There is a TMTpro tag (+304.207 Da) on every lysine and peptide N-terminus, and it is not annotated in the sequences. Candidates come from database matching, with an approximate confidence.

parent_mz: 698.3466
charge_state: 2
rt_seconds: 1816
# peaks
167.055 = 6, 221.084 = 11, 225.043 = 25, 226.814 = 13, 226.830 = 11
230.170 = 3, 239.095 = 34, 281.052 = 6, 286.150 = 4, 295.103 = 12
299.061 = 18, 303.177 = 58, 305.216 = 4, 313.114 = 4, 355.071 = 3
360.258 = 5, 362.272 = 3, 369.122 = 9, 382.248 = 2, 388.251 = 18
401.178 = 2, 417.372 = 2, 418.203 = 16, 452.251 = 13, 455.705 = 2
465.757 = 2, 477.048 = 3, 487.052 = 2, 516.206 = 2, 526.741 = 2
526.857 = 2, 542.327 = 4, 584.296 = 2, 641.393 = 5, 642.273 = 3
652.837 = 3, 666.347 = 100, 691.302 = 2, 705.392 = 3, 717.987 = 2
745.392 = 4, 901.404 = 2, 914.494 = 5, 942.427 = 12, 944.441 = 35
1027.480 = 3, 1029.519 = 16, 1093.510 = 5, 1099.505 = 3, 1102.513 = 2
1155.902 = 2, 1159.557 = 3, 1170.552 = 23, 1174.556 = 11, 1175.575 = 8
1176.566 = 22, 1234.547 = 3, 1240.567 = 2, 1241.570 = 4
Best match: M[+15.9949]PGVSADDQR, 90%
PTMs: oxidation on M1
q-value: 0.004
Interpreted peaks:
* 303.177 = y2
* 418.203 = y3
* 691.302 = y6
* 944.441 = y9
* 452.251 = b1
* 705.392 = b4
* 1093.510 = b8
* 286.150 = y2-17
* 401.178 = y3-17
* 516.206 = y4-17
* 542.327 = b3-64
* 641.393 = b4-64
* 914.494 = b7-64
* 1029.519 = b8-64
* 666.347 = p-64^2+
* 305.216 = cleaved tag

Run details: Protease for the digest: trypsin. MS/MS acquired on Orbitrap Fusion Lumos.